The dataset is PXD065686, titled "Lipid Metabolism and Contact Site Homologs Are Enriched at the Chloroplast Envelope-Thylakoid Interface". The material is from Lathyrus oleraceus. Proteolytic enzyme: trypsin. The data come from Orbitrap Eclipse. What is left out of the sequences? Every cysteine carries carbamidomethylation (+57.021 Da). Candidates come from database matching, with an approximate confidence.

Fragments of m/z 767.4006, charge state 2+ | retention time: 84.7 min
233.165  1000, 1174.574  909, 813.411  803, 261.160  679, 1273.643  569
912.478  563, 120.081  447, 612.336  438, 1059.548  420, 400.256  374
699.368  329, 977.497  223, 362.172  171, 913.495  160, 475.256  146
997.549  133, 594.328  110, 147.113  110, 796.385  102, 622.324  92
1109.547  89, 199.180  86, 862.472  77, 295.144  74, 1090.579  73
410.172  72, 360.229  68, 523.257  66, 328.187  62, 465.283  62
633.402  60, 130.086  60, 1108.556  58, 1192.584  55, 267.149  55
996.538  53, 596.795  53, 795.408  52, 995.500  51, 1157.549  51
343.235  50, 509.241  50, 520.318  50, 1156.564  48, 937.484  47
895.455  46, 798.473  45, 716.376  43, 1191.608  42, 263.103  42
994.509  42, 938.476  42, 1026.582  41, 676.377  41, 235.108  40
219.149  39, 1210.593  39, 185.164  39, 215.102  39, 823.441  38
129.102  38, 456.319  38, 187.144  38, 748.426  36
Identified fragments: 147.113 (y1 +K), 343.235 (y3 +PV), 400.256 (y4 +G), 612.336 (y6 +PD), 699.368 (y7 +S), 813.411 (y8 +N), 912.478 (y9 +V), 1059.548 (y10 +F), 1174.574 (y11 +D), 1273.643 (y12 +V), 261.160 (b2 +FL), 360.229 (b3 +V), 475.256 (b4 +D), 622.324 (b5 +F), 129.102 (y1-H2O), 130.086 (y1-NH3), 594.328 (y6-H2O), 796.385 (y8-NH3), 895.455 (y9-NH3), 1156.564 (y11-H2O), 1157.549 (y11-NH3), 233.165 (a2), 215.102 (VD internal), 235.108 (DF-CO internal), 263.103 (DF internal), 328.187 (LVD internal), 362.172 (VDF internal), 120.081 (imm(F))
Top candidate: FLVDFVNSPDGPVK, near certain
Mods: none
Elemental formula: C72H108N16O21
Calculated monoisotopic mass: 1532.7875 Da
Mass error: -0.6 ppm
Intensity explained: 78%
Protein match: AB hydrolase-1 domain-containing protein (KIW84_041668, A0A9D4X8V8)
Protein's organism: Pisum sativum
Precursor neutral mass: 1532.787 Da
Order not fixed by the main ion series: F1-L2, P9-D10, P12-V13
Another precursor seems to contribute: IITHPNFNGNTLDNDIM[Oxidation]LIK (3+, m/z 767.06): 465.283 (b4), 520.318 (y4), 633.402 (y5), 676.377 (b6), 748.426 (y6), 862.472 (y7), 937.484 (b8), 977.497 (y8), 994.509 (b9), 1090.579 (y9), 1108.556 (b10)